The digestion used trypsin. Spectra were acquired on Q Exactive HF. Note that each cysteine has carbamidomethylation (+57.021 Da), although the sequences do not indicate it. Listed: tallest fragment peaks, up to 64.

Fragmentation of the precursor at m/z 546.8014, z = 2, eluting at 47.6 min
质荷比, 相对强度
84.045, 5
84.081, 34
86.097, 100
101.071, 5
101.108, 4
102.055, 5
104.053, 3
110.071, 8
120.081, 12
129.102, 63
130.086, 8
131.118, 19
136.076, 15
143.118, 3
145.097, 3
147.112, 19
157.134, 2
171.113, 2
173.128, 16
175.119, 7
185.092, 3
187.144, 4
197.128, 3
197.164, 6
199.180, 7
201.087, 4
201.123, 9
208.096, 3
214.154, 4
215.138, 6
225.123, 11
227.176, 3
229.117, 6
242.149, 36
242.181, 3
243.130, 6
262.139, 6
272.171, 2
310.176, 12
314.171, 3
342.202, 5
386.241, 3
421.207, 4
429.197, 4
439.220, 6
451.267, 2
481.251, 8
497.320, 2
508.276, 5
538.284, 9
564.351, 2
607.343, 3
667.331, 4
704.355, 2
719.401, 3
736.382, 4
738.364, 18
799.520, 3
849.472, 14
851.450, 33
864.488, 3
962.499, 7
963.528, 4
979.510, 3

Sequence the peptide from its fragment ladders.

Neutral precursor mass: 1091.588 Da, from m/z 546.8014 at charge 2+.

y ladder, starting at 19.018 for water plus a proton, read from the C-terminus:
y1 147.112: +128.094 = K
y2 310.176: +163.064 = Y
y3 439.220: +129.044 = E
y4 538.284: +99.064 = V
y5 667.331: +129.047 = E
y6 738.364: +71.033 = A
y7 851.450: +113.086 = L/I
y8 979.510: +128.060 = Q
MH+ - last y ion: 113.09 = L/I

The spectrum is assigned to IQIAEVEYK, calculated mass 1091.586 Da. These steps cannot tell L from I.

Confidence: firm, 99%
Fragment matches: 84.045 [imm. E-H2O] | 84.081 [imm. K-NH3] | 86.097 [imm. L/I] | 101.071 [imm. Q] | 101.108 [imm. K] | 102.055 [imm. E] | 129.102 [y1-H2O+] | 130.086 [y1-NH3+] | 136.076 [imm. Y] | 147.112 [y1+] | 201.087 [AE internal] | 201.123 [EV-CO internal] | 214.154 [a2+] | 225.123 [b2-NH3+] | 229.117 [EV internal] | 242.149 [b2+] | 310.176 [y2+] | 314.171 [IAE internal] | 421.207 [y3-H2O+] | 429.197 [AEVE internal] | 439.220 [y3+] | 481.251 [y8-H2O++] | 538.284 [y4+] | 667.331 [y5+] | 738.364 [y6+] | 851.450 [y7+] | 979.510 [y8+]
Another precursor seems to contribute: KILEVFVDK/2 at m/z 545.83, with 262.139 [y2+] | 508.276 [y4+] | 607.343 [y5+] | 736.382 [y6+] | 849.472 [y7+]